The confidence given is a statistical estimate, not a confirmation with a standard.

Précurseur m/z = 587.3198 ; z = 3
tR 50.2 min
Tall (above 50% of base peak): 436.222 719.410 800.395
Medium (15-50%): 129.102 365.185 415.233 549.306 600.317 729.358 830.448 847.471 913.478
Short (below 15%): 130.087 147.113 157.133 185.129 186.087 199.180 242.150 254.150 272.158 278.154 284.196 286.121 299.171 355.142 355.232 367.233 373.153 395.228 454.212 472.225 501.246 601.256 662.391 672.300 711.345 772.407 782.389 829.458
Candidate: KPGMSVEAIQGIIASMK
Probability: 99%
Other candidates: none close
Mods: none | Chemical formula: C76H134N20O23S2 | Calculated mass: 1758.9372 Da | Precursor error: +0.2 ppm | Cleavages seen: 12 of 16 | Peptide ends: one end was not made by the enzyme | Order not fixed by the main ion series: K1-S5
Annotated peaks: 129.10 is y1-H2O, 130.09 is y1-NH3, 147.11 is y1, 157.13 is int AI-CO, 185.13 is int AI, 186.09 is int QG, 242.15 is int IQ, 254.15 is int IAS-H2O, 272.16 is int IAS, 278.15 is y2, 284.20 is int GII, 286.12 is int PGM, 299.17 is int IQG, 355.23 is int GIIA, 365.19 is y3, 373.15 is int PGMS, 415.23 is y8-H2O++, 436.22 is y4, 472.23 is int PGMSV, 501.25 is b5, 549.31 is y5, 600.32 is b6, 662.39 is y6, 711.35 is b7-H2O, 719.41 is y7, 729.36 is b7, 782.39 is b8-H2O, 800.40 is b8, 829.46 is y8-H2O, 830.45 is y8-NH3, 847.47 is y8, 913.48 is b9

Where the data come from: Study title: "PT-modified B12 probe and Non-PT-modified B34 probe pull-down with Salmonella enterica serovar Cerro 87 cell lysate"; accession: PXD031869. Organism of origin: Salmonella enterica subsp. enterica serovar Cerro. Sample details: strain: Cerro 87; material: cell lysate pull-down; medium: LB; treatment: PT-modified DNA probe B12 pull-down. Peptides were generated by digestion with trypsin. Acquisition instrument: Q Exactive.